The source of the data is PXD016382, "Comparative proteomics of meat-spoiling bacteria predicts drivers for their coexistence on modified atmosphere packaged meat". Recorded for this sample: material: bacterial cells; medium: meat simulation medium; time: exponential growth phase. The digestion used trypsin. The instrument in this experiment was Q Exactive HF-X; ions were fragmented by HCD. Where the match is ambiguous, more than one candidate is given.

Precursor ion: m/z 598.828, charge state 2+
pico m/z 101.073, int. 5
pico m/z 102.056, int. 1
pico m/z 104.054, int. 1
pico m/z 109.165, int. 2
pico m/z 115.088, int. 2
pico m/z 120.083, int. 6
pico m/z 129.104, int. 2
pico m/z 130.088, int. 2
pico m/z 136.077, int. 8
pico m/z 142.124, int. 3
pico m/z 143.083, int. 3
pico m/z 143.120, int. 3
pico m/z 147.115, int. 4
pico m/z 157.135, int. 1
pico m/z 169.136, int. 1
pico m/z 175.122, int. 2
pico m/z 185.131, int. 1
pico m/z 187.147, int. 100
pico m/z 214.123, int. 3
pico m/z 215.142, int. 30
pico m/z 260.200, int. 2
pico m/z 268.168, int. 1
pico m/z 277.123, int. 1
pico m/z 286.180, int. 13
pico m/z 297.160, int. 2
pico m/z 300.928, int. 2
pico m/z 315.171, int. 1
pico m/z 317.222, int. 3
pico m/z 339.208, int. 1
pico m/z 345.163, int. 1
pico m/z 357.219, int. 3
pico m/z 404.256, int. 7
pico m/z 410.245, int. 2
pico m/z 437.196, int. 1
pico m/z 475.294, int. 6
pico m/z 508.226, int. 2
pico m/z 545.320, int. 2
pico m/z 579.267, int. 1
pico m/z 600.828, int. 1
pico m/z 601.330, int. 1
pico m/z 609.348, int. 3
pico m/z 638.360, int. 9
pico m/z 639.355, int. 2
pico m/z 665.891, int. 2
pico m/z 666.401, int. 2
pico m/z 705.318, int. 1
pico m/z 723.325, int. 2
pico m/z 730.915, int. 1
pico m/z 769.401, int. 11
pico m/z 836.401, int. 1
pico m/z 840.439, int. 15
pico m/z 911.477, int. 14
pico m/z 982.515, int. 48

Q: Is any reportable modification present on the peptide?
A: Nope.

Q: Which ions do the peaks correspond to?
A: 104.054 (immonium M) | 115.088 (internal AA-28) | 129.104 (y1-18) | 130.088 (y1-17) | 136.077 (immonium Y) | 143.083 (internal AA) | 147.115 (y1) | 157.135 (internal IA-28) | 185.131 (internal IA) | 187.147 (a2) | 214.123 (internal AAA) | 215.142 (b2) | 260.200 (y2) | 268.168 (b3-18) | 286.180 (b3) | 317.222 (y3) | 339.208 (b4-18) | 345.163 (internal AAAM) | 357.219 (b4) | 404.256 (y4) | 410.245 (b5-18) | 475.294 (y5) | 638.360 (y6) | 769.401 (y7) | 840.439 (y8) | 911.477 (y9) | 982.515 (y10)

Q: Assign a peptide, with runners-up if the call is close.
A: {"TIAAAMYASGIK": 0.99}